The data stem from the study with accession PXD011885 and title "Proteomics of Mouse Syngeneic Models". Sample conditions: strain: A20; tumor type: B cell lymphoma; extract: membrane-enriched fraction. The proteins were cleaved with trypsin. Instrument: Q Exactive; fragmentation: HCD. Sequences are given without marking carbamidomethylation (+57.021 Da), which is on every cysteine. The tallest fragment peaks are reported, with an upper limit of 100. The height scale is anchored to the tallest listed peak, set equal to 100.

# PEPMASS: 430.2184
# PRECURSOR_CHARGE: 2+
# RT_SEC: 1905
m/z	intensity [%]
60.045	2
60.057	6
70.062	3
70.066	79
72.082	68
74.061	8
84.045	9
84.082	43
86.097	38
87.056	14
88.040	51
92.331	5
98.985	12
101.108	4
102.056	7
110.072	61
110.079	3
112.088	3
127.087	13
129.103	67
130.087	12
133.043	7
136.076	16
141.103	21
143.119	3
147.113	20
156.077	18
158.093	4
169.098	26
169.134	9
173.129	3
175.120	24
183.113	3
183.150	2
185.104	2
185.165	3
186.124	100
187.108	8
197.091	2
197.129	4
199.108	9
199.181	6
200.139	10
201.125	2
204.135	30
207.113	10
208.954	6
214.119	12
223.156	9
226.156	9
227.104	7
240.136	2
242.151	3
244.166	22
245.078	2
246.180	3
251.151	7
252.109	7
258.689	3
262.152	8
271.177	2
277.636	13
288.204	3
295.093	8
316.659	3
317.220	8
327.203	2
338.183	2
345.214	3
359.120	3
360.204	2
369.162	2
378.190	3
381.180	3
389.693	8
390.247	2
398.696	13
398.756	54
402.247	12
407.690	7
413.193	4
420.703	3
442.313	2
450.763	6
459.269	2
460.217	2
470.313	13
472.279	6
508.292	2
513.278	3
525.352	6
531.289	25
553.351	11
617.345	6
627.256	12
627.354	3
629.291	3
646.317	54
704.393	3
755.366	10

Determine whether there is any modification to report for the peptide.
No reportable modification.

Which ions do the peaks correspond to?
175.120 = y1, 288.204 = y2, 402.247 = y3, 531.289 = y4, 646.317 = y5, 214.119 = b2, 158.093 = y1-NH3, 271.177 = y2-NH3, 513.278 = y4-H2O, 629.291 = y5-NH3, 197.091 = b2-NH3, 87.056 = a1, 186.124 = a2, 359.120 = int. DEN, 72.082 = imm(V), 84.045 = imm(E-H2O), 86.097 = imm(L/I), 88.040 = imm(D), 102.056 = imm(E), 112.088 = imm(R-NH3)

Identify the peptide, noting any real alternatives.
{"NVDENIR": 0.99}

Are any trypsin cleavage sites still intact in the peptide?
There are none.

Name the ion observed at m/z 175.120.
The signal at m/z 175.120 corresponds to y1, namely the last residue (R), charge 1+.